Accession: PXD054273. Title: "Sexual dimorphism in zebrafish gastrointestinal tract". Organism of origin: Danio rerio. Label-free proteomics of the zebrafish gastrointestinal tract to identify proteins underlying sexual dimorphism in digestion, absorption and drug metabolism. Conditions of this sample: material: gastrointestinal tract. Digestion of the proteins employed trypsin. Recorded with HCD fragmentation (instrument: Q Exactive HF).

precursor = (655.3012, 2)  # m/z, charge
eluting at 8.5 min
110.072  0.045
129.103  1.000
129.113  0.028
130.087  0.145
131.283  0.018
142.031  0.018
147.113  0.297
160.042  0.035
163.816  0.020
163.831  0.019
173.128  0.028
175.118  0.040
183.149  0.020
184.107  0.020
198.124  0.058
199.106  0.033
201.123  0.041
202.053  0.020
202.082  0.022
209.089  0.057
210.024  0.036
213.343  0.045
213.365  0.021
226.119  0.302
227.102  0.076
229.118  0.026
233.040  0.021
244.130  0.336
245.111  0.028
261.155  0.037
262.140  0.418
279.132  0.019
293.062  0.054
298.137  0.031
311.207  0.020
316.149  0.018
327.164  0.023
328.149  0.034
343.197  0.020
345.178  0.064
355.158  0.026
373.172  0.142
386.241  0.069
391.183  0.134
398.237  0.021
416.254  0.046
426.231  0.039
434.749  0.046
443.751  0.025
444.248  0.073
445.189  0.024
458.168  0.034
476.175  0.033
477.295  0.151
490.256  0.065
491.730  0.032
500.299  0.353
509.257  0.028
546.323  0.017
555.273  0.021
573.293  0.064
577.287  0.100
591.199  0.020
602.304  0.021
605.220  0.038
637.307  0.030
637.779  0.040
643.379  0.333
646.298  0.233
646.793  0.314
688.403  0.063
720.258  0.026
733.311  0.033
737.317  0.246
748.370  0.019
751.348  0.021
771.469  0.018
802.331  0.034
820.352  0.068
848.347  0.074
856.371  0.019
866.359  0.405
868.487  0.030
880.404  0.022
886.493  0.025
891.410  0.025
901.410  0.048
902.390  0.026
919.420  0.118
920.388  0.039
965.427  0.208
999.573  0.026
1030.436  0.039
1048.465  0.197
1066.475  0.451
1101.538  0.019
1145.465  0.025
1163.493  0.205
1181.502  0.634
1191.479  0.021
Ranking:
1. KDTVEC[+57.0215]SVEDK (confidence 99%)
Modified residues: carbamidomethylation on C6
Calculated mass: 1308.5867 Da
Precursor error: +0.8 ppm
Share of listed intensity explained: 72%
Cleavages seen: 10 of 10
Protein: Filamin-A isoform X1 (flna, A0A8M3AYA1)
Location: 429-439
Neutral mass: 1308.588 Da
Order not fixed by the main ion series: none
Assignments:
  129.103 y1-H2O
  1181.502 y10
  1066.475 y9
  262.140 y2
  866.359 y7
  244.130 b2
  646.793 p-NH3++
  226.119 b2-H2O
  147.113 y1
  737.317 y6
  646.298 p-H2O++
  965.427 y8
  1163.493 b10
  1048.465 b9
  130.087 y1-NH3
  373.172 y3-H2O
  391.183 y3
  919.420 b8
  577.287 y5
  227.102 b2-NH3
  848.347 y7-H2O
  444.248 b4
  820.352 b7
  490.256 y4
  345.178 b3
  573.293 b5
  901.410 b8-H2O
  416.254 a4
  201.123 internal TV
  426.231 b4-H2O
  328.149 b3-NH3
  245.111 y2-NH3
  173.128 internal TV-CO
  229.118 internal VE
  902.390 b8-NH3
  327.164 b3-H2O
  555.273 b5-H2O
  316.149 internal DTV